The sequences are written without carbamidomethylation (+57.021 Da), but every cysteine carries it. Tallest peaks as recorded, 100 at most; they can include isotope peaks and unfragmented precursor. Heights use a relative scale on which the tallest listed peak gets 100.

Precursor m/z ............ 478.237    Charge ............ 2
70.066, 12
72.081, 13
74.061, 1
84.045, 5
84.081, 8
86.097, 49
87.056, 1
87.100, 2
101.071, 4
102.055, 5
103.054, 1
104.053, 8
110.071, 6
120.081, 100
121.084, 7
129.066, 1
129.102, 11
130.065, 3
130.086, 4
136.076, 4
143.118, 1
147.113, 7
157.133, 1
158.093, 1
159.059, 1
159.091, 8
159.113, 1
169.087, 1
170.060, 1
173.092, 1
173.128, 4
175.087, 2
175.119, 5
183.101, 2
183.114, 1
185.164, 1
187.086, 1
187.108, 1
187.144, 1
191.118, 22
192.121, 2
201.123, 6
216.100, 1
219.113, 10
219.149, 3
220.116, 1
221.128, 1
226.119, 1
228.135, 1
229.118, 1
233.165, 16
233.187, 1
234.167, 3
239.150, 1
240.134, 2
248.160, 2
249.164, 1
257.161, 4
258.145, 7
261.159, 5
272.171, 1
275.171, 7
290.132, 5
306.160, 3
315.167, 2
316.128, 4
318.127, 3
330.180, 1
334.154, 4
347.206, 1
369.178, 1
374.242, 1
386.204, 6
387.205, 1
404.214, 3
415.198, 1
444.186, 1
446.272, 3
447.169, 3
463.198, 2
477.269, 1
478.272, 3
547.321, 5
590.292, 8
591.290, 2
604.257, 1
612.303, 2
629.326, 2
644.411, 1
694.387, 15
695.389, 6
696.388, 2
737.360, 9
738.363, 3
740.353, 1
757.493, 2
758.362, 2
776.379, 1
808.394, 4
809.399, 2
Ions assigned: y1 +K at 147.113, y2 +Q at 275.171, y3 +E at 404.214, y4 +W at 590.292, y5 +F at 737.360, y6 +A at 808.394, b2 +FA at 219.113, y1-H2O at 129.102, y1-NH3 at 130.086, y2-H2O at 257.161, y2-NH3 at 258.145, y3-H2O at 386.204, a2 at 191.118, int(FW-CO) at 306.160, int(WE) at 316.128, int(FW) at 334.154, int(WEQ) at 444.186, int(FWE) at 463.198, immonium E-H2O at 84.045, immonium K-NH3 at 84.081, immonium Q at 101.071, immonium E at 102.055, immonium F at 120.081, immonium W at 159.091, immonium F isotope at 121.084, a2 isotope at 192.121, b2 isotope at 220.116, y3-H2O isotope at 387.205, y4 isotope at 591.290, y5 isotope at 738.363, y6 isotope at 809.399
Candidate peptides:
- FAFWEQK (prob. 99%)
Mods: none; Elemental formula: C48H62N10O11; Calculated mass: 954.4600 Da; Intensity explained: 53%; From protein: Unconventional myosin-XVIIIa (Myo18a, A0A4Y5WWJ7)

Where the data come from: This sample is of Mus musculus origin. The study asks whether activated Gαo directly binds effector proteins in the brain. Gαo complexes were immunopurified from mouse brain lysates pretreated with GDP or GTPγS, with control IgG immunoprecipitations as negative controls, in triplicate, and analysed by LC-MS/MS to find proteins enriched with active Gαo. Sample details: material: whole brain lysate immunoprecipitate; treatment: control IgG IP; extract: gel plug in-gel tryptic digest. The digestion used trypsin. What were the spectra measured on? Q Exactive Plus.